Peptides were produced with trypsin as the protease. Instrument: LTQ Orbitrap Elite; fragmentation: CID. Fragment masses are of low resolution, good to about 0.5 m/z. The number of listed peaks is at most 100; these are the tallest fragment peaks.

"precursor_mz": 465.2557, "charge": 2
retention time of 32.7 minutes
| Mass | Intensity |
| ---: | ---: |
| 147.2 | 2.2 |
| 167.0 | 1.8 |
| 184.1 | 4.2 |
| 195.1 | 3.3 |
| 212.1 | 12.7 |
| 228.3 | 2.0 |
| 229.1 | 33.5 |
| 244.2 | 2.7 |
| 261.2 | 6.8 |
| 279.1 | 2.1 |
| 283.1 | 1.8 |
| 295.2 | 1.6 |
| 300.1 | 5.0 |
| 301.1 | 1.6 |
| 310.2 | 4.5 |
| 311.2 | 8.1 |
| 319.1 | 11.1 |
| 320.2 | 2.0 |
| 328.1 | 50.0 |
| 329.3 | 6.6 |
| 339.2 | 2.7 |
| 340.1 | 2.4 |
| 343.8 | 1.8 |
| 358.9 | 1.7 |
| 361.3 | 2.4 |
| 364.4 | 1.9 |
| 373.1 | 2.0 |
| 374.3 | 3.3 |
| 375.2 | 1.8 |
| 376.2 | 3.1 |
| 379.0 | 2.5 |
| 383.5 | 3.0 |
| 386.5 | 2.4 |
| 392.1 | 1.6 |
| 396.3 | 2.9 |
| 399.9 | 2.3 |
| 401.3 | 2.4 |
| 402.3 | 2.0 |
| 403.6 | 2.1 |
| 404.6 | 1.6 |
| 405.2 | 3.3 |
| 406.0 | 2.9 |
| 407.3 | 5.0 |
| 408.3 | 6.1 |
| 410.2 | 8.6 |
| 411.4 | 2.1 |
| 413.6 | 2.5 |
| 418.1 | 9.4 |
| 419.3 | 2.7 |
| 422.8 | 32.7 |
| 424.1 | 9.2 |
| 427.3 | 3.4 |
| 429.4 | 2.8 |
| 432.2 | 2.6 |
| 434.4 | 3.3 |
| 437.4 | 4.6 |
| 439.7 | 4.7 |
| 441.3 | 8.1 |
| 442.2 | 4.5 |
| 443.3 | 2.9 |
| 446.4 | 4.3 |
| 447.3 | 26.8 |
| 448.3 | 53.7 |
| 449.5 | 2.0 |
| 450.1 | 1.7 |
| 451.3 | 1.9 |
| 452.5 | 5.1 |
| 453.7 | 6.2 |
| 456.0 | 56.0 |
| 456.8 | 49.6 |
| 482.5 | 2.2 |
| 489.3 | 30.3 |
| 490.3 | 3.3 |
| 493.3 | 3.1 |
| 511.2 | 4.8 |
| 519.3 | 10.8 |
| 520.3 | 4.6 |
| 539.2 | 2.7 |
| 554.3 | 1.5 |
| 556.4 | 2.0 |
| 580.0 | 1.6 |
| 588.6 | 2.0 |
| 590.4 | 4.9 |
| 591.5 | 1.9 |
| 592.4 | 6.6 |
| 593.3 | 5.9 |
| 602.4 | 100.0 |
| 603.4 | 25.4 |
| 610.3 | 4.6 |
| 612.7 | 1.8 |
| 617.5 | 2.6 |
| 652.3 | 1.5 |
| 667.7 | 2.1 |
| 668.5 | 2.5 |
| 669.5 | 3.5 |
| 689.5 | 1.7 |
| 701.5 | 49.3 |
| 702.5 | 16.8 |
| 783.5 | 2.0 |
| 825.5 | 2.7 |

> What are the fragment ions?
y1 +K 147.2
y2 +N 261.2
y3 +I 374.3
y4 +D 489.3
y5 +I 602.4
y6 +V 701.5
b2 +NN 229.1
b3 +V 328.1
b4 +I 441.3
b6 +DI 669.5
y2-NH3 244.2
b2-NH3 212.1
b3-H2O 310.2
b3-NH3 311.2
a3 300.1
prec-H2O++ 456.0
y4 isotope 490.3
y5 isotope 603.4
y6 isotope 702.5

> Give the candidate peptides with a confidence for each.
NNVIDINK (confident)

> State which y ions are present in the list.
y1, y2, y3, y4, y5 and y6.